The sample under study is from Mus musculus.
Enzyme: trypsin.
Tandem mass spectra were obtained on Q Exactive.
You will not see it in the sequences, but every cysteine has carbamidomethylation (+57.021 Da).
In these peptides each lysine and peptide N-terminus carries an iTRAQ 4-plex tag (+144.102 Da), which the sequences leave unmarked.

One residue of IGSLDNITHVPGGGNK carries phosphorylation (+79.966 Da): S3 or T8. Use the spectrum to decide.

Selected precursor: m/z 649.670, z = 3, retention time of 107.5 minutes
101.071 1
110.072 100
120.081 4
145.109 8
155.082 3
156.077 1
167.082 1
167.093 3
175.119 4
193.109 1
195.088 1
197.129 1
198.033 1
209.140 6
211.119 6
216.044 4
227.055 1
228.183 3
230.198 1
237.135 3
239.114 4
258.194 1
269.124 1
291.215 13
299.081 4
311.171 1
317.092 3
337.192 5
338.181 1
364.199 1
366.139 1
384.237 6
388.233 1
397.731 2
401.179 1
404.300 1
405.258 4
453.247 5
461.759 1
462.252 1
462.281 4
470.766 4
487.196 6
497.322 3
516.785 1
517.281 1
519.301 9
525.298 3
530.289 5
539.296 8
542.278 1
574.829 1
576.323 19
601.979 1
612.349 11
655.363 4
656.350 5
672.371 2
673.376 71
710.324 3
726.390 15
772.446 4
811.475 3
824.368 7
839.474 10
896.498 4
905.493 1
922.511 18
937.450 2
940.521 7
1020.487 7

Position of the modification: S3. Written out: IGS[Phospho]LDNITHVPGGGNK. The ion evidence from b5 at 710.324, b6 at 824.368 and b7 at 937.450 matches a modified S3 and not a modification on T8.

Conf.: almost certain
What each peak is:
110.072	H immonium
673.376	y6
576.323	y5
726.390	b6-H3PO4
291.215	y1
612.349	b5-H3PO4
839.474	b7-H3PO4
519.301	y4
145.109	tag ion
539.296	b9-H3PO4++
1020.487	b8-H2O
824.368	b6
940.521	b8-H3PO4
209.140	int. HV-CO
384.237	b3-H3PO4
211.119	int. TH-CO
656.350	y6-NH3
337.192	y6++
405.258	y2
462.281	y3
239.114	int. TH
772.446	y7
497.322	b4-H3PO4
155.082	int. PG
237.135	int. HV
710.324	b5
937.450	b7
338.181	int. THV
311.171	int. VPGG
269.124	int. PGGG
258.194	b1
230.198	a1
388.233	y2-NH3
197.129	int. VP